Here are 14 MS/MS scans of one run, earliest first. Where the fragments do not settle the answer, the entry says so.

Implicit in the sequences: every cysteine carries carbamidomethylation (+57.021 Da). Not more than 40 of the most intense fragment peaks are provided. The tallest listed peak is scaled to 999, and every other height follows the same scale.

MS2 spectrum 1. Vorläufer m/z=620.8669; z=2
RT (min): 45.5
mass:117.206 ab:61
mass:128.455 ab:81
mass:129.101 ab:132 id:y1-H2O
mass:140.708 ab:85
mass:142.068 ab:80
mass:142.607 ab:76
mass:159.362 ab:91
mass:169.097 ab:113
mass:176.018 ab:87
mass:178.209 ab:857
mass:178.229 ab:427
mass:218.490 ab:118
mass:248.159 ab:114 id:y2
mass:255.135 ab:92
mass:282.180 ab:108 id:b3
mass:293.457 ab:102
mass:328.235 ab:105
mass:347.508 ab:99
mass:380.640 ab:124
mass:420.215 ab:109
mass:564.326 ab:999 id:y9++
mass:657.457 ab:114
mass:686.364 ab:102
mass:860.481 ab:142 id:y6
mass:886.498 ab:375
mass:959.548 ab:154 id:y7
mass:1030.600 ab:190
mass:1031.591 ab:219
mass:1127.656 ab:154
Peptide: IPAVK[GG]EQITK
Estimated confidence: 99%
Molecular formula: C55H97N15O17; Monoisotopic mass: 1239.7187 Da; Matched intensity: 30%

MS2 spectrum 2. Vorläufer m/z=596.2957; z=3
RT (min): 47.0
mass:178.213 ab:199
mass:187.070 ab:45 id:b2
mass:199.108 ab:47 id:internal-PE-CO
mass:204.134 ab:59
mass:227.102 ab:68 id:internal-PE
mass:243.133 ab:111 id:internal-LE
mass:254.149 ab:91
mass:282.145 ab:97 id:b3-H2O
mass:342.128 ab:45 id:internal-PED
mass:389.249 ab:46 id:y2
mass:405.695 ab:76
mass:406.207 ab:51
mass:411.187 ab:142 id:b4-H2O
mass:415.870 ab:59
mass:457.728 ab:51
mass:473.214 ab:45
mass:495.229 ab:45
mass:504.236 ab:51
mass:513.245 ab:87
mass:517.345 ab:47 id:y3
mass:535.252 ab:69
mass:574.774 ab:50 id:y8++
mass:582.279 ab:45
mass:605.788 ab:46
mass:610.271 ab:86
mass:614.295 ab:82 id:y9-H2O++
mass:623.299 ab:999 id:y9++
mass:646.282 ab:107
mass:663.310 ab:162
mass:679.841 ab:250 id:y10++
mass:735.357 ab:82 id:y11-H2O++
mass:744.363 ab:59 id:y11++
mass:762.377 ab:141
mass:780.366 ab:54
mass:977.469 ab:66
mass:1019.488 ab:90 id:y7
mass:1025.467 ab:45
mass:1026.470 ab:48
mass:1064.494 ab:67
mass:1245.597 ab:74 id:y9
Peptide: EGLELPEDEEEKK[GG]K
Estimated confidence: 80%
Runners-up: EGLELPEDEEEKKK[GG] (prob. 10%); EGLELPEDEEEK[GG]KK (prob. 5%)

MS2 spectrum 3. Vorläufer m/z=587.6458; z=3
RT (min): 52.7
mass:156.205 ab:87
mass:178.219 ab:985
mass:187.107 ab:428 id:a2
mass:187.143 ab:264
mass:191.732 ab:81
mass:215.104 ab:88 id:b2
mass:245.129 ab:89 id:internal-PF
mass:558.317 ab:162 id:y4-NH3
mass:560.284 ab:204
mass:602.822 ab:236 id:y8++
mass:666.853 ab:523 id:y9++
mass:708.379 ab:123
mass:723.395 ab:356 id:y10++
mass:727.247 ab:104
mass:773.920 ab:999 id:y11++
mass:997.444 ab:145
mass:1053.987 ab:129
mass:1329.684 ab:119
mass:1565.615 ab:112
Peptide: DVTLQK[GG]QCVPFRR
Estimated confidence: 90%
Molecular formula: C75H125N25O22S; Monoisotopic mass: 1759.9152 Da; Matched intensity: 55%

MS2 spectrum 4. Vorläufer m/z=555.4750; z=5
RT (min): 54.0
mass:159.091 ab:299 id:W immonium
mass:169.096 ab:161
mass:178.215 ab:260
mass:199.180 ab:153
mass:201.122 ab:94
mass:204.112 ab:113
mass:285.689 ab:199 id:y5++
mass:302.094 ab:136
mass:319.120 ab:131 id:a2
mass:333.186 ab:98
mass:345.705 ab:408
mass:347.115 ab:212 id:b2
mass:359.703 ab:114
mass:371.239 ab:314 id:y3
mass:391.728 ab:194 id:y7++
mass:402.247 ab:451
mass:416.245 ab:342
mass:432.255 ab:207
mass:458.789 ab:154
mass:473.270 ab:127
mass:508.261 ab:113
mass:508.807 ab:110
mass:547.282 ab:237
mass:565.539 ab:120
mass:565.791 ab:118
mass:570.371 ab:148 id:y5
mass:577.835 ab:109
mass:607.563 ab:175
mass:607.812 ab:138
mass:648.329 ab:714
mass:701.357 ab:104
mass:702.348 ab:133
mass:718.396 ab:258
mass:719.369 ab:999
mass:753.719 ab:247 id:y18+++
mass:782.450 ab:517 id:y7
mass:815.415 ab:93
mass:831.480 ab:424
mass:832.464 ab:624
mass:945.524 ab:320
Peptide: WCPAPDCHHVVK[GG]VQYPDAKPVR
Estimated confidence: 90%
Molecular formula: C123H185N37O33S2; Monoisotopic mass: 2772.3377 Da; Matched intensity: 23%

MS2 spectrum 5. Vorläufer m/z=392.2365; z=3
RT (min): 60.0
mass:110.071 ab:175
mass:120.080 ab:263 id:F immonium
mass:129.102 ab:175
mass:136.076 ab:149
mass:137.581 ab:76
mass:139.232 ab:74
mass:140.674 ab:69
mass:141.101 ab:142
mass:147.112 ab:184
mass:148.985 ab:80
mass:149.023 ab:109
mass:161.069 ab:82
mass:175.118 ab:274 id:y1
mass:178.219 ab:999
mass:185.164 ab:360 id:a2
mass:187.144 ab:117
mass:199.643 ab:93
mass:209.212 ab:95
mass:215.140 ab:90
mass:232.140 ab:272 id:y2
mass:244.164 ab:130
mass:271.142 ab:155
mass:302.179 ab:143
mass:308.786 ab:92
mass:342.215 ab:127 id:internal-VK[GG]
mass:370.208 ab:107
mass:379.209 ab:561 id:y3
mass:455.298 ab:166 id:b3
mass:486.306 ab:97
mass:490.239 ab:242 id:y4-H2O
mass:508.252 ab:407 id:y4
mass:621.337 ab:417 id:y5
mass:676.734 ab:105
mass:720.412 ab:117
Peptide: LVK[GG]VLEFGR
Estimated confidence: 99%
Molecular formula: C54H91N15O14; Monoisotopic mass: 1173.6870 Da; Matched intensity: 46%

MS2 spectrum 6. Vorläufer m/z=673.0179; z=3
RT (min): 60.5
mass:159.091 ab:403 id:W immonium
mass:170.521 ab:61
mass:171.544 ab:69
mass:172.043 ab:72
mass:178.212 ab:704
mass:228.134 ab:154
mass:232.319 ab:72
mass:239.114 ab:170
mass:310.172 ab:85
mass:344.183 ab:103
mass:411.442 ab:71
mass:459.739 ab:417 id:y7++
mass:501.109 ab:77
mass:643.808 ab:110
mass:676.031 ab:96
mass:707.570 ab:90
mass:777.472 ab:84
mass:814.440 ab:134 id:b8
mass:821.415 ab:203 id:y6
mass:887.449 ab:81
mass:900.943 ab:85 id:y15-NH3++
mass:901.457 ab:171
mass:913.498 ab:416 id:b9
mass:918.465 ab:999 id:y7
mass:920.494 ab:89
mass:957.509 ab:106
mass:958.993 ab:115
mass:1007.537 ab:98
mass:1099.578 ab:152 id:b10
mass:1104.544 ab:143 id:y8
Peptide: KAEVTLDGVWPTDK[GG]TSR
Estimated confidence: 90%
Molecular formula: C87H141N25O30; Monoisotopic mass: 2016.0276 Da; Matched intensity: 52%

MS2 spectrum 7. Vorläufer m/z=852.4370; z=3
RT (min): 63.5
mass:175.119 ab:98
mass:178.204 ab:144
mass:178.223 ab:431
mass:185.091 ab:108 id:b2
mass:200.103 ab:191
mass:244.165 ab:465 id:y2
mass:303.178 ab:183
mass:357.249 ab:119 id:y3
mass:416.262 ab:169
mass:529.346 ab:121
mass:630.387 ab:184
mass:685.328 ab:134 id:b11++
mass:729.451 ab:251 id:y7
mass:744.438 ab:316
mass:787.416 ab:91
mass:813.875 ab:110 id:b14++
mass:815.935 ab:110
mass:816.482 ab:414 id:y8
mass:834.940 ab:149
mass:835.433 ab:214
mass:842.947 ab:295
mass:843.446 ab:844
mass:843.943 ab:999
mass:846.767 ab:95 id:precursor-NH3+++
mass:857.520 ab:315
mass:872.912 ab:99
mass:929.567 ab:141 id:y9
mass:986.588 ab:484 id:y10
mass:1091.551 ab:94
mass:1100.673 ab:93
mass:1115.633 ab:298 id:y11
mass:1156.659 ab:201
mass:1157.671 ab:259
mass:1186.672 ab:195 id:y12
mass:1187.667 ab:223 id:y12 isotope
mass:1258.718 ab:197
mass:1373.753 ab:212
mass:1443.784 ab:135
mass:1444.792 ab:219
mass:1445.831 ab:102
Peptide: [Acetyl]-AAQK[GG]DQQKDAEAEGLSGTTLLPK
Estimated confidence: 60%
Runners-up: [Acetyl]-AAQKDQQK[GG]DAEAEGLSGTTLLPK (prob. 25%)

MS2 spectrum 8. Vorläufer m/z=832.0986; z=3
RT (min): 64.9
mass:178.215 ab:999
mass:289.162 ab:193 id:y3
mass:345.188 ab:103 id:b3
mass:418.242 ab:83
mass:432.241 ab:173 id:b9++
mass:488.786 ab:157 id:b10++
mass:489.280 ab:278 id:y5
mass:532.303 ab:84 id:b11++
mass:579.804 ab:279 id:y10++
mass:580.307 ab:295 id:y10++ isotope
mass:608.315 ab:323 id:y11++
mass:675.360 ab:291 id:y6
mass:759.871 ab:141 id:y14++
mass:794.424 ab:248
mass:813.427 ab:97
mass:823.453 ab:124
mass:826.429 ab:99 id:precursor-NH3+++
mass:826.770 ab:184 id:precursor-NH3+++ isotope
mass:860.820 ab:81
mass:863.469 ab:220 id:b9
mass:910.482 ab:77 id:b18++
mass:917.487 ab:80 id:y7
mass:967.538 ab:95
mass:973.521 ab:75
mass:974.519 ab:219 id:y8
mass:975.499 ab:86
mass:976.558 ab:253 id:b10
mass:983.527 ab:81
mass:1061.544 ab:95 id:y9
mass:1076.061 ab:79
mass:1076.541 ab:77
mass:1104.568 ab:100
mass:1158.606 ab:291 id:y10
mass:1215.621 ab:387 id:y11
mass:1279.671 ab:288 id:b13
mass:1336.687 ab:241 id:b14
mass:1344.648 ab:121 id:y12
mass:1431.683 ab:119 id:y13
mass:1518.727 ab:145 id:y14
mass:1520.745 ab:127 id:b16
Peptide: TSRPPGPGLLSSEGPSGK[GG]WSLGGR
Estimated confidence: 99%
Molecular formula: C107H172N34O35; Monoisotopic mass: 2493.2724 Da; Matched intensity: 70%

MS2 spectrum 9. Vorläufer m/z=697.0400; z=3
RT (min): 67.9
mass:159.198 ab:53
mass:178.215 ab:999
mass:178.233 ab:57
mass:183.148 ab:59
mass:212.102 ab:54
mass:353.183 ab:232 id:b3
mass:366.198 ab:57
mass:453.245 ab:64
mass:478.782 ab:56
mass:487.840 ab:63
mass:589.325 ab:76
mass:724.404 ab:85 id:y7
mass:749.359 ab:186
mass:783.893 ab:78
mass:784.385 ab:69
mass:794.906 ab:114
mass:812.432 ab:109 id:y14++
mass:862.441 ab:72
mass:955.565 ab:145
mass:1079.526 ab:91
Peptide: [Gln->pyro-Glu]-QLQLGK[GG]TLEEQGVAHNVK
Estimated confidence: 60%
Runners-up: another sequence or form (prob. 40%)

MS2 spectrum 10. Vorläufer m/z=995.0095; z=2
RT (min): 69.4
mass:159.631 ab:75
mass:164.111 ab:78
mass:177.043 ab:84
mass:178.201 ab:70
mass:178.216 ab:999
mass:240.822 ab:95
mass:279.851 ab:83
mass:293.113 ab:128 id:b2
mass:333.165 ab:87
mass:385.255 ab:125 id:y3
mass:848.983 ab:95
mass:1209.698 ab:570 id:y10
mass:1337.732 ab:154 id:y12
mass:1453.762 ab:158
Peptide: YEIMDGAPVK[GG]GESIPIR
Estimated confidence: 90%
Molecular formula: C87H141N23O28S; Monoisotopic mass: 1988.0037 Da; Matched intensity: 35%

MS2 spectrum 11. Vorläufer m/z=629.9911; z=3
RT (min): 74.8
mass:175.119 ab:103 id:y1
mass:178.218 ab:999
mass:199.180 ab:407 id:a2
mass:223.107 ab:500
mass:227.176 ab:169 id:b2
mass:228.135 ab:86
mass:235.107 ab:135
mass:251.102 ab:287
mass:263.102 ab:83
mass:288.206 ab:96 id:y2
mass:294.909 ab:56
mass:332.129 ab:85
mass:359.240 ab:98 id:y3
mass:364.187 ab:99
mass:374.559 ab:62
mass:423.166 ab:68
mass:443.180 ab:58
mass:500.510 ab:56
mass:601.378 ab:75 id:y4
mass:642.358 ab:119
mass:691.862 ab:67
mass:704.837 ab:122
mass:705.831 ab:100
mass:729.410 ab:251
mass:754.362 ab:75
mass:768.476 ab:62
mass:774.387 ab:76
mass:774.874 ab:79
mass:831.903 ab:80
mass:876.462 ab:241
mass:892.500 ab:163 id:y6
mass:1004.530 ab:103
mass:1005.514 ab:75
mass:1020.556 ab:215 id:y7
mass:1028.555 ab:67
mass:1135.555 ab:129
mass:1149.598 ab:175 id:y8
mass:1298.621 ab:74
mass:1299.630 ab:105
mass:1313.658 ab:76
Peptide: LLDFSYEQYQK[GG]ALR
Estimated confidence: 99%
Molecular formula: C86H130N22O26; Monoisotopic mass: 1886.9527 Da; Matched intensity: 25%

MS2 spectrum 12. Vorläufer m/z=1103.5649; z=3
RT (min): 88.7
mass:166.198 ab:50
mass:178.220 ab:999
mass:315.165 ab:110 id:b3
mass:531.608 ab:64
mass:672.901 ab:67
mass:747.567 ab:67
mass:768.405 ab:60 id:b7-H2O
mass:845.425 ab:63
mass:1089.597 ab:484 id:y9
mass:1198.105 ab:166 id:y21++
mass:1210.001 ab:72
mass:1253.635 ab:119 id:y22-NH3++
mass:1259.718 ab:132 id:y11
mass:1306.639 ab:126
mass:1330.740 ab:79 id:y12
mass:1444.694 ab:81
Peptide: NTVLATWQPYTTSK[GG]DGTAGIPNLQLYDVK
Estimated confidence: 60%
Runners-up: another sequence or form (prob. 40%)

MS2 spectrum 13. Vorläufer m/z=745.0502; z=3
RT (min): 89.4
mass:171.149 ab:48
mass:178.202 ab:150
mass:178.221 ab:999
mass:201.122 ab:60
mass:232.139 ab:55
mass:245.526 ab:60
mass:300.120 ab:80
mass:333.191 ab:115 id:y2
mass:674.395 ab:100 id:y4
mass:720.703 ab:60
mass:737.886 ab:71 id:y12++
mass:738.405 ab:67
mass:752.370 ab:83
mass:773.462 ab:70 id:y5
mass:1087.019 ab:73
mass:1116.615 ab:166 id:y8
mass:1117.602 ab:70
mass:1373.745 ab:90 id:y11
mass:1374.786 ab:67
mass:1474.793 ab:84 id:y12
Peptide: ENSETVVTGSLDDLVK[GG]VWK
Estimated confidence: 90%
Molecular formula: C97H157N25O35; Monoisotopic mass: 2232.1274 Da; Matched intensity: 27%

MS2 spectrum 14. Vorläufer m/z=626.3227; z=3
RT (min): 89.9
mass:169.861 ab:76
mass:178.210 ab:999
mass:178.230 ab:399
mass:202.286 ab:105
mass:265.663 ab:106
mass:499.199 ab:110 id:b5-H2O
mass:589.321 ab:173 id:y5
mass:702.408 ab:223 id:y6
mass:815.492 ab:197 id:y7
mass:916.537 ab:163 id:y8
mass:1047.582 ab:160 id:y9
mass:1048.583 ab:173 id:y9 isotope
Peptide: QDAAMK[GG]AMTILLEEAK
Estimated confidence: 90%
Molecular formula: C79H137N21O27S2; Monoisotopic mass: 1875.9434 Da; Matched intensity: 42%

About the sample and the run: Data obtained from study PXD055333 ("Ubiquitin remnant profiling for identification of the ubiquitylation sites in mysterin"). The sample originates from Homo sapiens. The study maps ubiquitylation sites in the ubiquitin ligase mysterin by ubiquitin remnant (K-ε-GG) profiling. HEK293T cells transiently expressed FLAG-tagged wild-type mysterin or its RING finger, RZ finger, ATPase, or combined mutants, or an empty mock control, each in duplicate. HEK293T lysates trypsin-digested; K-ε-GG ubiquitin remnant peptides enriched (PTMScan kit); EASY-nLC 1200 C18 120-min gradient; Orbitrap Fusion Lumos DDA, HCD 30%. Recorded for this sample: strain: HEK293T; material: cells; genotype: mysterin RZ finger mutant (H4509A) overexpression; extract: K-ε-GG ubiquitin remnant peptide enrichment. Digest: trypsin. Fragmentation was carried out by HCD, with Orbitrap Fusion Lumos as the instrument.